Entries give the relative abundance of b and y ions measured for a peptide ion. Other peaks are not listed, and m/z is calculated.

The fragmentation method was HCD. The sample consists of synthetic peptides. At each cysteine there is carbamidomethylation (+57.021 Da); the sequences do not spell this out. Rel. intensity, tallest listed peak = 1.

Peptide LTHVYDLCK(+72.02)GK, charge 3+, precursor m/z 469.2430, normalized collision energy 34
147.113:0.47 [y1]
204.134:0.44 [y2]
215.139:0.23 [b2]
352.198:0.64 [b3]
365.182:0.07 [b6++]
404.250:1.00 [y3]
451.266:0.50 [b4]
614.330:0.09 [b5]
729.357:0.55 [b6]
842.441:0.07 [b7]

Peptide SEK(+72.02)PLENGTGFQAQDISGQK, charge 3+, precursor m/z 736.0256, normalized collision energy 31
138.089:0.04 [y2++]
147.113:0.76 [y1]
217.082:0.26 [b2]
275.171:0.12 [y2]
332.193:0.32 [y3]
378.692:0.09 [b6++]
417.198:0.96 [b3]
419.225:0.63 [y4]
423.719:0.02 [y8++]
487.749:0.09 [y9++]
514.251:0.20 [b4]
532.309:0.22 [y5]
543.259:0.12 [b10++]
561.283:0.37 [y10++]
589.794:0.04 [y11++]
627.335:0.29 [b5]
647.336:0.50 [y6]
756.377:0.21 [b6]
775.394:0.66 [y7]
846.432:1.00 [y8]
870.420:0.28 [b7]
895.439:0.30 [y17++]
927.442:0.04 [b8]
966.453:0.02 [b18++]
974.490:0.41 [y9]
1028.490:0.07 [b9]
1085.511:0.05 [b10]
1121.559:0.01 [y10]
1178.580:0.10 [y11]
1232.579:0.03 [b11]
1360.638:0.05 [b12]

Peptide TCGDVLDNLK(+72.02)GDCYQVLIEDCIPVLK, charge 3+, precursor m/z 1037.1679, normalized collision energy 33
147.113:0.34 [y1]
260.197:0.17 [y2]
319.107:0.18 [b3]
456.318:1.00 [y4]

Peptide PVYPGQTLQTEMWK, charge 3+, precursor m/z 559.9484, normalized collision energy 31
147.113:0.77 [y1]
197.128:1.00 [b2]
333.192:0.63 [y2]
360.192:0.68 [b3]
457.245:0.15 [b4]
464.233:0.19 [y3]
468.236:0.03 [y7++]
514.266:0.39 [b5]
593.275:0.13 [y4]
611.300:0.01 [y10++]
642.325:0.53 [b6]
694.323:0.73 [y5]
741.358:0.04 [y12++]
743.372:0.73 [b7]
822.381:0.70 [y6]
935.466:0.31 [y7]
1036.513:0.09 [y8]

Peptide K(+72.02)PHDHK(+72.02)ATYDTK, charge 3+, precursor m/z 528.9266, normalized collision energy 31
147.113:0.30 [y1]
248.160:0.44 [y2]
298.176:0.11 [b2]
344.164:0.03 [b5++]
444.222:0.08 [b6++]
479.741:0.02 [b7++]
518.259:0.03 [y8++]
526.251:0.05 [y4]
530.265:1.00 [b8++]
550.262:0.02 [b4]
575.772:0.02 [y9++]
611.796:0.01 [b9++]
627.298:0.06 [y5]
644.302:0.08 [y10++]
669.310:0.14 [b10++]
687.321:0.04 [b5]
692.828:0.12 [y11++]
698.336:0.15 [y6]
719.833:0.01 [b11++]
898.452:0.02 [y7]
1035.510:0.01 [y8]
1059.522:0.01 [b8]
1337.612:0.01 [b10]

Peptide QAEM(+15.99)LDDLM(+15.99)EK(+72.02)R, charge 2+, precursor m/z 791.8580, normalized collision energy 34
175.119:1.00 [y1]
200.103:0.47 [b2]
329.146:0.23 [b3]
375.235:0.58 [y2]
504.278:0.27 [y3]
651.313:0.18 [y4]
764.397:0.44 [y5]
879.424:0.43 [y6]
994.451:0.49 [y7]
1107.535:0.43 [y8]

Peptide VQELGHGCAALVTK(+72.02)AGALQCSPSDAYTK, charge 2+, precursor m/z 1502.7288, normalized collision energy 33
228.134:0.16 [b2]
248.160:0.24 [y2]
357.177:0.21 [b3]
411.224:0.36 [y3]
482.261:0.40 [y4]
597.288:0.26 [y5]
664.341:0.59 [b6]
684.320:0.13 [y6]
721.363:0.17 [b7]
781.373:1.00 [y7]
868.405:0.45 [y8]
1664.842:0.19 [b16]

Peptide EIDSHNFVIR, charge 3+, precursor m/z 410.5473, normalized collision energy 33
175.119:0.65 [y1]
288.203:0.41 [y2]
387.271:0.31 [y3]
393.224:0.43 [y6++]
436.741:0.14 [y7++]
494.254:0.17 [y8++]
534.340:0.40 [y4]
648.383:1.00 [y5]
785.442:0.11 [y6]
872.474:0.02 [y7]

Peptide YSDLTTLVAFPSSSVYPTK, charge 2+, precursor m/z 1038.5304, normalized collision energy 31
147.113:0.07 [y1]
248.160:0.05 [y2]
251.103:0.07 [b2]
345.213:0.62 [y3]
366.130:0.39 [b3]
479.214:0.18 [b4]
483.251:0.01 [y9++]
508.277:0.47 [y4]
556.785:0.01 [y10++]
580.261:0.12 [b5]
592.303:0.04 [y11++]
607.345:0.06 [y5]
681.309:0.07 [b6]
694.377:0.09 [y6]
781.409:0.06 [y7]
794.393:0.11 [b7]
868.441:0.04 [y8]
893.461:0.08 [b8]
964.499:0.07 [b9]
965.494:1.00 [y9]
1111.567:0.04 [b10]
1112.562:0.65 [y10]
1183.599:0.91 [y11]
1282.668:0.58 [y12]
1395.752:0.16 [y13]
1496.800:0.17 [y14]
1597.847:0.10 [y15]
1710.931:0.01 [y16]
1731.848:0.01 [b16]

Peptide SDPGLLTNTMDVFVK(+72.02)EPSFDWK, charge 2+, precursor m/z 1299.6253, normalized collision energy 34
147.113:0.05 [y1]
333.192:0.30 [y2]
357.140:0.15 [b4]
448.219:0.10 [y3]
470.225:0.29 [b5]
583.309:0.16 [b6]
595.287:0.08 [y4]
682.320:0.06 [y5]
684.356:0.09 [b7]
779.372:1.00 [y6]
798.399:0.02 [b8]
899.447:0.03 [b9]
908.415:0.24 [y7]
1108.531:0.20 [y8]
1145.514:0.02 [b11]
1207.599:0.10 [y9]
1354.668:0.11 [y10]
1453.736:0.03 [y11]
1568.763:0.04 [y12]
1800.851:0.02 [y14]